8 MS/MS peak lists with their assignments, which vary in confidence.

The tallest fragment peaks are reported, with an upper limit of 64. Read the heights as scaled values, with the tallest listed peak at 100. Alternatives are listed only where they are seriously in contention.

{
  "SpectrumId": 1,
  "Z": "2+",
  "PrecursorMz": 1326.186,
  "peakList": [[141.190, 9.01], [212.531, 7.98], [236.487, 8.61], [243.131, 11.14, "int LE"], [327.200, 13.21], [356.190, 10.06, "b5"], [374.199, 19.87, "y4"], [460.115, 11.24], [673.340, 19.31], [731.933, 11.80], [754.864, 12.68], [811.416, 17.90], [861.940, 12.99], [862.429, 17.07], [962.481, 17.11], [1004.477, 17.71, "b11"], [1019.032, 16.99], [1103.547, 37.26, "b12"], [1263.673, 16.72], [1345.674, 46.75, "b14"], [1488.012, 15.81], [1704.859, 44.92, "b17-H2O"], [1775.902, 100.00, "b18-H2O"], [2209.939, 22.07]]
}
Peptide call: VGAGAPVYM[Oxidation]AAVLEYLTAEILELAGN [about even, 60%]

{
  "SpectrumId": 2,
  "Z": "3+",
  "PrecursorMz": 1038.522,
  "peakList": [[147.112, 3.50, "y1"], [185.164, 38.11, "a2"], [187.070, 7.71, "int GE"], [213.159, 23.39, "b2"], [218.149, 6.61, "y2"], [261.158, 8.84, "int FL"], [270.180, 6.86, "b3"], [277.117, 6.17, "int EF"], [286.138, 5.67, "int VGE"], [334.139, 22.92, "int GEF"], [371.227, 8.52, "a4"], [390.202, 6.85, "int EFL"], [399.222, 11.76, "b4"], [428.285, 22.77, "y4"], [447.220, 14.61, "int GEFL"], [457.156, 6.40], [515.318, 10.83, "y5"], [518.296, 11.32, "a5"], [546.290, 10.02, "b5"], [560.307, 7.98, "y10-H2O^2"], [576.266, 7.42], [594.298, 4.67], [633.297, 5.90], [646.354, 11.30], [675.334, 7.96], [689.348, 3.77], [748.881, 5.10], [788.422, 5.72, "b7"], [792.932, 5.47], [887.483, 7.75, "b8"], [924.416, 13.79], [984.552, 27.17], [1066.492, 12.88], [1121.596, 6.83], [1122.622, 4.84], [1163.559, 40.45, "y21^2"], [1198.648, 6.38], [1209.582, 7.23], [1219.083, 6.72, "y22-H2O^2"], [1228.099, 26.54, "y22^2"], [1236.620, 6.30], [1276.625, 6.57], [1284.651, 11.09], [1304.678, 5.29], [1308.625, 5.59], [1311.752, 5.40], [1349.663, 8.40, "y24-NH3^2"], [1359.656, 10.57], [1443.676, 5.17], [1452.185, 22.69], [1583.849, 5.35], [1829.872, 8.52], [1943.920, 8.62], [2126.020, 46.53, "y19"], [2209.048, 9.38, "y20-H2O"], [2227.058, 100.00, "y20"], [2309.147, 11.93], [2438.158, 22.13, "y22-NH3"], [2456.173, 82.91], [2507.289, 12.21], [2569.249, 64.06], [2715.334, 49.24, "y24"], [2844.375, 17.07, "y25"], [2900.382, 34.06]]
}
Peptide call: LVGEFLEVTCINPTFICD[Dehydrated]HPQIM[Oxidation]SPLAK [less likely, 20%] or LVGEFLEVTCINPT[Dehydrated]FICDHPQIM[Oxidation]SPLAK [less likely, 10%]
Positional isomers that this scan does not fully resolve.

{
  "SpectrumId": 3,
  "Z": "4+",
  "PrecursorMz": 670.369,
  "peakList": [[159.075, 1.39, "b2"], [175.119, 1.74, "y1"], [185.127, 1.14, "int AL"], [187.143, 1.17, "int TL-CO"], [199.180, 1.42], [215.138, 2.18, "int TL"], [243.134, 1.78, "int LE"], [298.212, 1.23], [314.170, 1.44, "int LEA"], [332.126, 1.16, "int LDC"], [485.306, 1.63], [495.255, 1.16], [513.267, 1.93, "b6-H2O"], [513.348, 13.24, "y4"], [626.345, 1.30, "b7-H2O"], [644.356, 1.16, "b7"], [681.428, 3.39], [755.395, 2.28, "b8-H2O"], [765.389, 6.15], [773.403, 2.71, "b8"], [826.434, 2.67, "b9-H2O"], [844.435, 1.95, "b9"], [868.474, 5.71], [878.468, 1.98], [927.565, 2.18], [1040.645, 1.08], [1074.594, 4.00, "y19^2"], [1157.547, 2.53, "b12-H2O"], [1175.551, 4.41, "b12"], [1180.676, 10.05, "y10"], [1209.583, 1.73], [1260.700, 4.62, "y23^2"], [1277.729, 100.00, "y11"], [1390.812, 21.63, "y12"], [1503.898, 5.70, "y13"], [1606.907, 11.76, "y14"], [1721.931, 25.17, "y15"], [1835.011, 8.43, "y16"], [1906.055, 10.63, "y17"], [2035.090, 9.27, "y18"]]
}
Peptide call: ASGTTLLEALDCILPPTRPTDKPLR [almost certain, 99%]

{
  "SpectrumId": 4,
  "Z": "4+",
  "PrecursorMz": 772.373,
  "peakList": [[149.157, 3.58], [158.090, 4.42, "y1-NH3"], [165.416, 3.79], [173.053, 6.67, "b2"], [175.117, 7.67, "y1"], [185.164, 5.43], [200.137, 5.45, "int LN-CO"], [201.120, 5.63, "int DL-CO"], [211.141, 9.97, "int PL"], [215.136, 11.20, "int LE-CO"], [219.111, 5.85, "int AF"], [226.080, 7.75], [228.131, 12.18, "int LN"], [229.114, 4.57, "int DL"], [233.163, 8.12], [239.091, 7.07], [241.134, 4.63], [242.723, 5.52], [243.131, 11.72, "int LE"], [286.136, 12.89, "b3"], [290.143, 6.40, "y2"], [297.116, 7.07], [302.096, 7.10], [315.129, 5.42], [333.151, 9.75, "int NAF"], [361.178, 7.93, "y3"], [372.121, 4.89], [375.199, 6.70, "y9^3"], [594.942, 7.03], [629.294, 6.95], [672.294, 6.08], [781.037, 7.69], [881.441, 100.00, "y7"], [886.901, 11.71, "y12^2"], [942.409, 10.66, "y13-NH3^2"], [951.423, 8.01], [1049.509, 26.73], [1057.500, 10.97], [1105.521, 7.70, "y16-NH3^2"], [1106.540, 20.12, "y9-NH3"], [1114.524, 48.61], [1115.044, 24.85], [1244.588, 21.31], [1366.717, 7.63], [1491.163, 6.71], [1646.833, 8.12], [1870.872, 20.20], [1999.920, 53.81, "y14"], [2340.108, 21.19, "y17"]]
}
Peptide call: GDLENAFLNLVQC[Glutathione]IQNKPLYFADR [less likely, 35%]

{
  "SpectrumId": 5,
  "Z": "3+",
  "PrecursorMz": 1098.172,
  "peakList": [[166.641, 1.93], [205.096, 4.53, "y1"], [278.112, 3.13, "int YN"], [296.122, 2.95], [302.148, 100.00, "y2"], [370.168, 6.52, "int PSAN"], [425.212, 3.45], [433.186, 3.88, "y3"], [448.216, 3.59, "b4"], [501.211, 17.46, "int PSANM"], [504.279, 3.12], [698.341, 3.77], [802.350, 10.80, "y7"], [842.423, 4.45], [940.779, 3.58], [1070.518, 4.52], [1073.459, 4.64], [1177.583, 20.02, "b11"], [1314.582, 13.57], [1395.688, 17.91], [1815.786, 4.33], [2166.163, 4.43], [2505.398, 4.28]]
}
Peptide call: IGYNPDTVAFVPISGWNGDNMLEPSANMPW [about even, 60%]

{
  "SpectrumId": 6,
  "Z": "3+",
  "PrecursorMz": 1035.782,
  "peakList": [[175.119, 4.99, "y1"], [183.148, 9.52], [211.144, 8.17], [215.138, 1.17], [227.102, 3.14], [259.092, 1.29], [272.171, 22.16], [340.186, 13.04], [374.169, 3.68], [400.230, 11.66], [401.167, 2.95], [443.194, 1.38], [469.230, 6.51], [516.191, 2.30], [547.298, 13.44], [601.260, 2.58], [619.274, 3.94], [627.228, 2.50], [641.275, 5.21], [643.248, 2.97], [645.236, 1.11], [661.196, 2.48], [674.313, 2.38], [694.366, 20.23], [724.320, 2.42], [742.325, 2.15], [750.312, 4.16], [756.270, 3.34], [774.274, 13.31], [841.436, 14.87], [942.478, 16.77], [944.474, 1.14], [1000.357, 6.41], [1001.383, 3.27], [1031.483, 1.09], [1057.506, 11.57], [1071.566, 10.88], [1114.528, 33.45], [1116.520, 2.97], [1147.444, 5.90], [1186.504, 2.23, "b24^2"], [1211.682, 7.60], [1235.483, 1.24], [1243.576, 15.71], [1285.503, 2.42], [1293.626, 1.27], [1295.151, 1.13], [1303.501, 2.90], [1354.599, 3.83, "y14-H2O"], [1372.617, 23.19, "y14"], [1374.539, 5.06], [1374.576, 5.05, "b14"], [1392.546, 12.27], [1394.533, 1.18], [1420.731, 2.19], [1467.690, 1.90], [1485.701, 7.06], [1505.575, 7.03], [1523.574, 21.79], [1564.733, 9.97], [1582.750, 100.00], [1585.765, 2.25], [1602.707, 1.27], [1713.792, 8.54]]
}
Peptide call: HGTTHGQTGDTSGHSQSGHGQSTQS[Dehydrated]GSSTTGR [less likely, 5%] or HGTTHGQTGDTSGHSQSGHGQSTQSGS[Dehydrated]STTGR [less likely, 5%] or HGTTHGQTGDTSGHSQSGHGQSTQSGSS[Dehydrated]TTGR [less likely, 5%] or HGTTHGQTGDTSGHSQSGHGQSTQSGSSTT[Dehydrated]GR [less likely, 5%]
Positional isomers that this scan does not fully resolve.

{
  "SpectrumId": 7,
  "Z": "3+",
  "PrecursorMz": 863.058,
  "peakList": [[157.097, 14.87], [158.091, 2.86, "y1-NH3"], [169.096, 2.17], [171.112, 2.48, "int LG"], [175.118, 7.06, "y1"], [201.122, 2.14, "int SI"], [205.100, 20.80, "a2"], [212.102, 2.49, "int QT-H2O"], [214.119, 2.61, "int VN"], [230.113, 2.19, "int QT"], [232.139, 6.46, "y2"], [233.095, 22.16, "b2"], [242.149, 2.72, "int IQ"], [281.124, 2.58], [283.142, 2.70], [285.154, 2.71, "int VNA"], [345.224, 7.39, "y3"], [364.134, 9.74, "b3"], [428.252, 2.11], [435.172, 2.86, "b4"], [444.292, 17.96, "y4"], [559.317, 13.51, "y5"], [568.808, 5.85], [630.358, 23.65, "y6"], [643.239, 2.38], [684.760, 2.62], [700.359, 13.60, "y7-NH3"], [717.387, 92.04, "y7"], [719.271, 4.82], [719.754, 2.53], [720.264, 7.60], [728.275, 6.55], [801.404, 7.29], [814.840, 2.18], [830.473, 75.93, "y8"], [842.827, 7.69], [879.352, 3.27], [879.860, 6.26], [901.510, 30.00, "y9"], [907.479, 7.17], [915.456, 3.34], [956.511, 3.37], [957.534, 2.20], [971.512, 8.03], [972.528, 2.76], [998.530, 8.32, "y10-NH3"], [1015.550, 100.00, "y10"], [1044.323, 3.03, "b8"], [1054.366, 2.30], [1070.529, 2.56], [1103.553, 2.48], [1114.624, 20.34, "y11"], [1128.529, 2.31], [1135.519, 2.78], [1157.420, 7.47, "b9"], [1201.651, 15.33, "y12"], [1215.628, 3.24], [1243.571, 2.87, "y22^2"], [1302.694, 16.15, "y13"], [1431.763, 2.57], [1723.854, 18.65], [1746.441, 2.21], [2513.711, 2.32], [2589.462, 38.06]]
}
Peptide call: TMMAC[Glutathione]GGSIQTSVNALSADVLGR [highly likely, 85%]

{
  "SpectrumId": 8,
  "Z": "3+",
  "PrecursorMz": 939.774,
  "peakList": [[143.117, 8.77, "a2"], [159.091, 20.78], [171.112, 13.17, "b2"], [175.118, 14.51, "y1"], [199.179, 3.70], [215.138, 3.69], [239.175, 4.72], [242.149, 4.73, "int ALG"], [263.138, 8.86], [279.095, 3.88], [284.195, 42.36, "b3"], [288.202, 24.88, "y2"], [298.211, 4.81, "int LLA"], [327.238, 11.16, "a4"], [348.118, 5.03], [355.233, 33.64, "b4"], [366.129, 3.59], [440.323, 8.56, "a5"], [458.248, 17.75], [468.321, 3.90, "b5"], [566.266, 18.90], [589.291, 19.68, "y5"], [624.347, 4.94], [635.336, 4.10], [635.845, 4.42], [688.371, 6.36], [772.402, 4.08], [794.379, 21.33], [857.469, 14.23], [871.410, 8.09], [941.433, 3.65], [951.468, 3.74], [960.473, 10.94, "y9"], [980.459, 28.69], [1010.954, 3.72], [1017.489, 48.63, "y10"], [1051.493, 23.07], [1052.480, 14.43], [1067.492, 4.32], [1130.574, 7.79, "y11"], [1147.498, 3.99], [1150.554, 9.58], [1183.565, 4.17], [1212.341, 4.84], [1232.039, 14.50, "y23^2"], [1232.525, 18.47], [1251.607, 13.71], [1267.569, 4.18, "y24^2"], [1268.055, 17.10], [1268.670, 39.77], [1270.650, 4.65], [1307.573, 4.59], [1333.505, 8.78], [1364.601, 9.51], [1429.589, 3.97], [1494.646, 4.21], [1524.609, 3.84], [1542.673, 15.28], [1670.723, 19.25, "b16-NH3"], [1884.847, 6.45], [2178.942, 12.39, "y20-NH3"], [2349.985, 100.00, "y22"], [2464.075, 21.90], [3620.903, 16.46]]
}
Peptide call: GLLALGD[Dehydrated]YM[Oxidation]NVQCHACIGGTNVGEDIR [less likely, 35%]

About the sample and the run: The biological source of the sample is Homo sapiens. Enzyme: trypsin. Source instrument: Q Exactive. Fragment peaks have been charge-reduced to 1+ wherever their charge could be determined.